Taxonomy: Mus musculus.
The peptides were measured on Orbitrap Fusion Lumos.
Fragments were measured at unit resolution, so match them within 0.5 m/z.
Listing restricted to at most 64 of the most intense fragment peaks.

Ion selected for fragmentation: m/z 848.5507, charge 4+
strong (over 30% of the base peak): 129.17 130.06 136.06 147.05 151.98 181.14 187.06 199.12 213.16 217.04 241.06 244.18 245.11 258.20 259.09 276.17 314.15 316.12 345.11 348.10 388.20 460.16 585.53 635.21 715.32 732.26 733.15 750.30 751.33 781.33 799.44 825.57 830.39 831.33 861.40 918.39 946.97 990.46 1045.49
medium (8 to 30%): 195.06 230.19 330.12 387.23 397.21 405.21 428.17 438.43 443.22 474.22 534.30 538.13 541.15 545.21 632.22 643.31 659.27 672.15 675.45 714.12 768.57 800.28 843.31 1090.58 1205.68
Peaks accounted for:
* 147.05 = y1
* 276.17 = y2
* 405.21 = y3
* 534.30 = y4
* 750.30 = y6
* 541.15 = b4
* 129.17 = y1-H2O
* 387.23 = y3-H2O
* 1090.58 = y9-H3PO4
* 314.15 = b3-H3PO4
* 659.27 = b6-H3PO4
* 330.12 = b6-H3PO4^2
* 217.04 = a2
* 443.22 = b4-H3PO4 or b7^2
Possible peptides:
* DES(+79.97)EDTKEEEEGGEGEEEDT(+79.97)KESEEEEK: low
* DES(+79.97)EDTKEEEEGGEGEEEDTKES(+79.97)EEEEK: very low
* DESEDT(+79.97)KEEEEGGEGEEEDT(+79.97)KESEEEEK: very low
* DESEDT(+79.97)KEEEEGGEGEEEDTKES(+79.97)EEEEK: very low
The doubt is over which residue is modified.